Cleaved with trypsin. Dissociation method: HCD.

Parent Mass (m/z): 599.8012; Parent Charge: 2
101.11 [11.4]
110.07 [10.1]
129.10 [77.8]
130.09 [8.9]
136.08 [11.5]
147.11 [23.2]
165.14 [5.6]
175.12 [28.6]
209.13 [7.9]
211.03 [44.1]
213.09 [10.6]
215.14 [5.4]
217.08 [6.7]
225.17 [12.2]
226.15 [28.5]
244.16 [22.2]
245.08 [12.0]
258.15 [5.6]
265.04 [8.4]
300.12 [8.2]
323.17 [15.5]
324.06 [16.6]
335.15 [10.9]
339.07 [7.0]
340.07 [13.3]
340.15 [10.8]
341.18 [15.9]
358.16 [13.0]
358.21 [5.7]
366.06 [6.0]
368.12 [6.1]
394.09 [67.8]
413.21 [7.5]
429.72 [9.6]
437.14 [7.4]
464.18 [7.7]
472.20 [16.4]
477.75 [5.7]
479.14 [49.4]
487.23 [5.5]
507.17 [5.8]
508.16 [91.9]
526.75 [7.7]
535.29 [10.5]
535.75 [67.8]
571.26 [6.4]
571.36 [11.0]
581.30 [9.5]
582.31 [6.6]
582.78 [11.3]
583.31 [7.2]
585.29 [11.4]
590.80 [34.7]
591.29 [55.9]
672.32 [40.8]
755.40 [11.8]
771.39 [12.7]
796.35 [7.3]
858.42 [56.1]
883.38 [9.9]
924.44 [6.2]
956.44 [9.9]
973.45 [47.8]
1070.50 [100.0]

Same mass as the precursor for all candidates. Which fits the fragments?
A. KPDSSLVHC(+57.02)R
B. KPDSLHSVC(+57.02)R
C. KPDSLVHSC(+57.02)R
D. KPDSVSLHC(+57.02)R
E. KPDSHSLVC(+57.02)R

D. The b and y ions that match come to 12 for A, 11 for B, 11 for C, 14 for D and 11 for E.

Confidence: 0.99
Annotation: y1 = 175.12, y2 = 335.15, y3 = 472.20, y4 = 585.29, y5 = 672.32, y6 = 771.39, y7 = 858.42, y7^2 = 429.72, y8 = 973.45, y8^2 = 487.23, y9 = 1070.50, y9^2 = 535.75, b2 = 226.15, b3 = 341.18, y9-H2O^2 = 526.75, b2-NH3 = 209.13, b3-H2O = 323.17, a1 = 101.11, p-H2O^2 = 590.80, p-NH3^2 = 591.29, int(PD) = 213.09, int(PDS) = 300.12, immonium H = 110.07